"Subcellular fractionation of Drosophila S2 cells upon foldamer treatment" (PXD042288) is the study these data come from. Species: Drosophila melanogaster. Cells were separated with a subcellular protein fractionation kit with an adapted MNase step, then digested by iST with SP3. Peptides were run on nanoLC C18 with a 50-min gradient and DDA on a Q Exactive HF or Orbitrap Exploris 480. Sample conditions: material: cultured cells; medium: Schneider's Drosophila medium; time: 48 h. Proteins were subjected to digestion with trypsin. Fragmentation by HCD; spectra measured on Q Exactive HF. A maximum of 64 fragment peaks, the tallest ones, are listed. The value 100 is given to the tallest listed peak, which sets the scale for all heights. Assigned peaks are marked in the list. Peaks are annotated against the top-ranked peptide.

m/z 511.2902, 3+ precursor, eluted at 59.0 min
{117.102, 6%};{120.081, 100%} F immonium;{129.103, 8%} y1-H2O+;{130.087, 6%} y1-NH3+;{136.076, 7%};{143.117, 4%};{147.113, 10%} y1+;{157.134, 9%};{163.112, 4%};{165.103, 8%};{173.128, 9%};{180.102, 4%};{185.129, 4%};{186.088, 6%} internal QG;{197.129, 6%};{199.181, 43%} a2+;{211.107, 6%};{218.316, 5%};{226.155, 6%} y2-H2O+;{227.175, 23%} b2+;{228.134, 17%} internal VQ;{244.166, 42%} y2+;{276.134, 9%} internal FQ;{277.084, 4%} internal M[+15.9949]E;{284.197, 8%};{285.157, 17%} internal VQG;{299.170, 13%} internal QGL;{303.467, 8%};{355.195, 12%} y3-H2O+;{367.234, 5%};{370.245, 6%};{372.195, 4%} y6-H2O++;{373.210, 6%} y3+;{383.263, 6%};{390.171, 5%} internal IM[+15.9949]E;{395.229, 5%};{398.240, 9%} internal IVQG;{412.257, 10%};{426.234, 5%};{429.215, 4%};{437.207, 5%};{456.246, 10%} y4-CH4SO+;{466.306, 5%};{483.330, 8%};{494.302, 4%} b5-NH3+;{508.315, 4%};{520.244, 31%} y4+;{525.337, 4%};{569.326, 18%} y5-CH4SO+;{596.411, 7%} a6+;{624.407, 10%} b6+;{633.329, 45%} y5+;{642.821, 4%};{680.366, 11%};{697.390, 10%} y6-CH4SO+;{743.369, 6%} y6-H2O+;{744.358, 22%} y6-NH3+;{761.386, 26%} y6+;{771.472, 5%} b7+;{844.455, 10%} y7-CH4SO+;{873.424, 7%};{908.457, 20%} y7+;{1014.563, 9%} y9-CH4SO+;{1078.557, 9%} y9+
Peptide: LIVQGLFQIM[+15.9949]EPK
Confidence: near certain
Other contenders: -
Calculated mass: 1530.8480 Da | Precursor mass error: +0.5 ppm | Explained intensity: 77% | Backbone bonds with an ion: 9 of 12 | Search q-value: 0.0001 | Taxon: Drosophila melanogaster | Precursor neutral mass: 1530.849 Da | Order not shown by the fragments: V3-Q4, G5-L6